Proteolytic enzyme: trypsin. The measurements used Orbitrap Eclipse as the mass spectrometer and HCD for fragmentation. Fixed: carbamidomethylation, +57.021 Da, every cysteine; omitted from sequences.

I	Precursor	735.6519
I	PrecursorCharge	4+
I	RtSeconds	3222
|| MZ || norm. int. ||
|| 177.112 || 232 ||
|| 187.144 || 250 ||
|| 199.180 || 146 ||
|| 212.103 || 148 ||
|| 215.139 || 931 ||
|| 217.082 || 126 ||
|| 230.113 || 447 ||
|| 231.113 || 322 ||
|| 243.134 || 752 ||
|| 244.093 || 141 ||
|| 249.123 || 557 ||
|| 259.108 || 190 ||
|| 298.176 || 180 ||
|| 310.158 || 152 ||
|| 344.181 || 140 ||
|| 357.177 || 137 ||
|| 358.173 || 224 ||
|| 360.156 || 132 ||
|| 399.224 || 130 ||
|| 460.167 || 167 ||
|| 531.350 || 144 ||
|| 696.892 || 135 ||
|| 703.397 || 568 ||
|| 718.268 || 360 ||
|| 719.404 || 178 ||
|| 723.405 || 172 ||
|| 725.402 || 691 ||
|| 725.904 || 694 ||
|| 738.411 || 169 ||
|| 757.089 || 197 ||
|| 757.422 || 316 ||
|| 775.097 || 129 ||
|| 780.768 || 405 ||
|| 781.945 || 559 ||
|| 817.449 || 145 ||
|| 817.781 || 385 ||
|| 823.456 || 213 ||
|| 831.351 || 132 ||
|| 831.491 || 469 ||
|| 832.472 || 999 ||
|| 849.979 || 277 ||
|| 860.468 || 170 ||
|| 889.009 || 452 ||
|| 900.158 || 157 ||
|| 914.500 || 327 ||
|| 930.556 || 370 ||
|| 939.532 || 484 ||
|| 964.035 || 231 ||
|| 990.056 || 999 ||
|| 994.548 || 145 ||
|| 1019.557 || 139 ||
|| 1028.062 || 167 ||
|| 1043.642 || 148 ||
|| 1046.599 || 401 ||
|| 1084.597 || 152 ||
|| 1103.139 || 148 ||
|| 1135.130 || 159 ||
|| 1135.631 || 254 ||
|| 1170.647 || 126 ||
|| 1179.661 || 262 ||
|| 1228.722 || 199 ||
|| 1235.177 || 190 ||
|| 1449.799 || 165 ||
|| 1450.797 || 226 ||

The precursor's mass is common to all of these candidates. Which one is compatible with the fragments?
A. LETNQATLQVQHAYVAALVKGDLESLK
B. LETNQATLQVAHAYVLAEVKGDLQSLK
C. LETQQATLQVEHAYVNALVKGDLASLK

C = LETQQATLQVEHAYVNALVKGDLASLK.

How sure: 0.99
Fragment ions:
531.35 y5+
703.40 y7+
831.49 y8+
930.56 y9+
1043.64 y10+
1228.72 y12+
849.98 y16++
914.50 y17++
964.04 y18++
1028.06 y19++
1084.60 y20++
723.41 y20+++
1135.13 y21++
757.09 y21+++
1170.65 y22++
780.77 y22+++
823.46 y23+++
243.13 b2+
344.18 b3+
1019.56 y19-NH3++
215.14 a2+
357.18 QVE internal
358.17 TQQ internal
757.42 y21+++ isotope
1135.63 y21++ isotope